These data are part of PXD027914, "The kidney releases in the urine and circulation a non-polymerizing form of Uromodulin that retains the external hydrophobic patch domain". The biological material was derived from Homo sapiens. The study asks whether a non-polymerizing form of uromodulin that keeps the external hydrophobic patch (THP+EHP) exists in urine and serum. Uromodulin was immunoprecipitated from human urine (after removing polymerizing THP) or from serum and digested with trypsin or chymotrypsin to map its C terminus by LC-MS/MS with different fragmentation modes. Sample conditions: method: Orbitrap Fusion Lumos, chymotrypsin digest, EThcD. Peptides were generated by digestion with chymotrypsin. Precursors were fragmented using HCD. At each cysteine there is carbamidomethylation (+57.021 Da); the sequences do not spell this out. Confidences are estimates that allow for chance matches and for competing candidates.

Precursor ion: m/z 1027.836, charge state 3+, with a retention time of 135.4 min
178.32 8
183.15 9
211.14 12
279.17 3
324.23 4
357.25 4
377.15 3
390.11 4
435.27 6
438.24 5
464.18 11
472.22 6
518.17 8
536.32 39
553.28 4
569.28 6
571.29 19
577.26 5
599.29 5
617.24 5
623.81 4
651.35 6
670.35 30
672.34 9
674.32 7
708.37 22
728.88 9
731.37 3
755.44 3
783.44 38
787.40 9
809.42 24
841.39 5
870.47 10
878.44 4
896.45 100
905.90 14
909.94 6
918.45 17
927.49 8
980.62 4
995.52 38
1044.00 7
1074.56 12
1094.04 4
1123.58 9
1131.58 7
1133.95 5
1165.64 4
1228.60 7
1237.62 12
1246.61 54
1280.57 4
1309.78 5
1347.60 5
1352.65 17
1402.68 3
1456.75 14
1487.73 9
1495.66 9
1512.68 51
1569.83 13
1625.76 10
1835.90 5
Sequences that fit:
1) DGGNKVVISGFGDPLICDNQVSTGDTRIF	99%
Modifications: only the fixed ones; Elemental formula: C132H209N37O46S; Explained intensity: 85%; Cleavages seen: 23 of 28; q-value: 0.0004; Protein: Agrin (AGRN, O00468); Location: 87-115; Organism: Homo sapiens
Ions assigned: 183.15 = PL-CO internal; 211.14 = PL internal; 279.17 = y2; 324.23 = PLI internal; 377.15 = GFGD internal; 390.11 = CDN internal; 435.27 = y3; 472.22 = b5; 518.17 = CDNQ internal; 536.32 = y4; 553.28 = b6-H2O; 571.29 = b6; 599.29 = PLICD internal; 623.81 = b13++; 651.35 = y5; 670.35 = b7; 672.34 = b14++; 708.37 = y6; 728.88 = b15++; 755.44 = a8; 783.44 = b8; 809.42 = y7; 870.47 = b9; 878.44 = y8-H2O; 896.45 = y8; 909.94 = y16-NH3++; 918.45 = y16++; 927.49 = b10; 995.52 = y9; 1044.00 = b20++; 1074.56 = b11; 1123.58 = y10; 1131.58 = b12; 1228.60 = b13-H2O; 1237.62 = y11; 1246.61 = b13; 1352.65 = y12; 1456.75 = b15; 1495.66 = y13-NH3; 1512.68 = y13; 1569.83 = b16; 1625.76 = y14; 1835.90 = y16